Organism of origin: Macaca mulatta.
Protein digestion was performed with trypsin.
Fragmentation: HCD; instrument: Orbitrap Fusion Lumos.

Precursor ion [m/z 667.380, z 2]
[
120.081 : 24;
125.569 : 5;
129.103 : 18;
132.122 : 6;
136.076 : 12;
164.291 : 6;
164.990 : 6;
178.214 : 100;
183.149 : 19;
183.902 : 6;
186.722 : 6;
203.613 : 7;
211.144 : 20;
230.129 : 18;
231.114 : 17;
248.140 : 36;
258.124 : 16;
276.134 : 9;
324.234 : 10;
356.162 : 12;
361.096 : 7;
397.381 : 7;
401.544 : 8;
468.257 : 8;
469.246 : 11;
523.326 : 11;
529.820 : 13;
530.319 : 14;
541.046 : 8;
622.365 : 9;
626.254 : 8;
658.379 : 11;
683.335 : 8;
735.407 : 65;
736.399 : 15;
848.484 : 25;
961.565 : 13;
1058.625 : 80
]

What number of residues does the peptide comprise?
Length: 11 residues.

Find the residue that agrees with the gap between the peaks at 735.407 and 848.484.
The observed gap, 113.077, agrees with the residue mass of leucine or isoleucine (L/I), 113.084.

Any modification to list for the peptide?
No reportable modification.

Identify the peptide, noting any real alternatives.
QFPILPDFKTK [secure, 99%]

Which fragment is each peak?
y9 = 1058.625; y6 = 735.407; a2 = 248.140; y7 = 848.484; immonium F = 120.081; int(PI) = 211.144; int(PI-CO) = 183.149; y1-H2O = 129.103; b2-H2O = 258.124; y9^2 isotope = 530.319; y9^2 = 529.820; y8 = 961.565; b3-NH3 = 356.162; y4 = 523.326; b4-NH3 = 469.246; prec-H2O^2 = 658.379; b2 = 276.134; b4-H2O = 468.257

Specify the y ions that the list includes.
y4, y6, y7, y8 and y9.

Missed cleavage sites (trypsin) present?
Yes: after K9 (1 in all).

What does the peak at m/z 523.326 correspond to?
mz=523.326; ion=y4; description=the last 4 residues (FKTK), charge 1+

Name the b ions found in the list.
b2.